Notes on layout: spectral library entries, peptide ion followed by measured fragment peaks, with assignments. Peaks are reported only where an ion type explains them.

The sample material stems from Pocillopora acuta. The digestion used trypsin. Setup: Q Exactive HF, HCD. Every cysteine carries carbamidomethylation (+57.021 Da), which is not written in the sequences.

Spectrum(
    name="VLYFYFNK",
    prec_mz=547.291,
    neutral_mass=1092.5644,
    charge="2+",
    peaks=[
    (84.081,74,"immonium K-NH3"),
    (86.097,1000,"immonium L/I"),
    (87.056,60,"immonium N"),
    (120.081,208,"immonium F"),
    (129.102,140,"y1-H2O"),
    (136.076,208,"immonium Y"),
    (147.113,68,"y1"),
    (185.165,281,"a2"),
    (213.160,100,"b2"),
    (261.156,81,"y2"),
    (283.144,76,"YF-CO internal"),
    (311.139,99,"YF internal"),
    (408.224,61,"y3"),
    (571.287,78,"y4"),
    (718.358,64,"y5"),
    (881.417,84,"y6")
]
)
Assignment confidence: 99%